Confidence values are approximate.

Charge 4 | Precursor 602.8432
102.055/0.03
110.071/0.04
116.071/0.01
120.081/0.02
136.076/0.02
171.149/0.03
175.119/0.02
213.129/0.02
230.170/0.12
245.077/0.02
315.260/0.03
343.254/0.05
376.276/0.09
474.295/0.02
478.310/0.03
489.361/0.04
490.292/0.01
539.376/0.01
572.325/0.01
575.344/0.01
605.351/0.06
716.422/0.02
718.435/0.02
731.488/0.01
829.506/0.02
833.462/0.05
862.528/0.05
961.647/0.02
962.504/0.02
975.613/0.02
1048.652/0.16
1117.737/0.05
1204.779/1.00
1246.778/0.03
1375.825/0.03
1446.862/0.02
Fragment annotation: 376.276 is y1 | 489.361 is y2 | 961.647 is y4 | 1117.737 is y6 | 1246.778 is y7 | 1375.825 is y8 | 1446.862 is y9 | 343.254 is b1 | 605.351 is b3 | 718.435 is b4 | 833.462 is b5 | 962.504 is b6 | 315.260 is a1 | 102.055 is imm. E | 120.081 is imm. F | 230.170 is cleaved tag
Rank 1: [TMT6plex]-IFDIDEAEEGVK[TMT6plex]DLK[TMT6plex] (very strong, 99%)
Modified residues: a TMT 6/10/11-plex tag on the N-terminus, a TMT 6/10/11-plex tag on K12 and a TMT 6/10/11-plex tag on K15
Formula: C100[13C]12H181N20[15N]3O34
Calculated mass: 2407.3455 Da
Error: -0.7 ppm
Explained intensity: 31%
Protein: Eukaryotic translation initiation factor 2 subunit 2 (EIF2S2, P20042)
Location: 88-102
Organism: Homo sapiens
Measured neutral mass: 2407.344 Da

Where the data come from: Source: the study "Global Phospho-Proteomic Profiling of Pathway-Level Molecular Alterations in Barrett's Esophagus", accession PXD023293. Species of origin: Homo sapiens. Experimental condition: material: esophageal biopsy; multiplexed: Barrett's esophagus, paired adjacent normal and non-Barrett's control biopsies. Protein digestion was performed with trypsin. The peptides were measured on Q Exactive HF-X. These are deconvoluted peaks, so an ion of higher charge, the precursor included, can appear at its 1+ m/z.